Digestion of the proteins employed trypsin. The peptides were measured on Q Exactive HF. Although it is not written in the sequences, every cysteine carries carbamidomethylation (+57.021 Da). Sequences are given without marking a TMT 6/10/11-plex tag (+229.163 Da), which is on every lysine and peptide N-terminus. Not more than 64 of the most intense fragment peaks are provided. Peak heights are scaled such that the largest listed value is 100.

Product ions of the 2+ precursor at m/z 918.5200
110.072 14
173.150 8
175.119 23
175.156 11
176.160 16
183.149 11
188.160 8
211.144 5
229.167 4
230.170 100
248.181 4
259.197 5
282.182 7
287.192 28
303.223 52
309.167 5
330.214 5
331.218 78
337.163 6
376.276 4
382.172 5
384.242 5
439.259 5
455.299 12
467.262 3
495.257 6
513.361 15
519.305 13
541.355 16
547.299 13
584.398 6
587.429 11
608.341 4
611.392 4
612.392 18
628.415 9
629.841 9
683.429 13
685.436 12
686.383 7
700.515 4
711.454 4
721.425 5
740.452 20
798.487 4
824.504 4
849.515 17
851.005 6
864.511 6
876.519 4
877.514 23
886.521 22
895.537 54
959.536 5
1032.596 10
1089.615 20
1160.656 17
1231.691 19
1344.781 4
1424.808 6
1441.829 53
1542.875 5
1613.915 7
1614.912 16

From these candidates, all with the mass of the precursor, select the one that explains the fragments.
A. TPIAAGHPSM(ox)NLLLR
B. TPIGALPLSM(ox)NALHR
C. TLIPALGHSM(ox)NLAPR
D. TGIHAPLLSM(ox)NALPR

A. b and y ions with a match: 10 for A, 3 for B, 2 for C and 2 for D.

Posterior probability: 0.90
Peak assignments:
110.072	imm. H
175.119	y1
230.170	whole tag
282.182	internal-PIA
303.223	a1
331.218	b1
337.163	internal-AAGH
439.259	b7(2+)
513.361	a3
541.355	b3
547.299	internal-PIAAGH
584.398	a4
611.392	y5-NH3
612.392	b4
628.415	y5
683.429	b5
711.454	y6-CH4SO
740.452	b6
798.487	y7-CH4SO
849.515	a7
877.514	b7
886.521	parent-CH4SO(2+)
895.537	y8-CH4SO
959.536	y8
1032.596	y9-CH4SO
1089.615	y10-CH4SO
1160.656	y11-CH4SO
1231.691	y12-CH4SO
1344.781	y13-CH4SO
1441.829	y14-CH4SO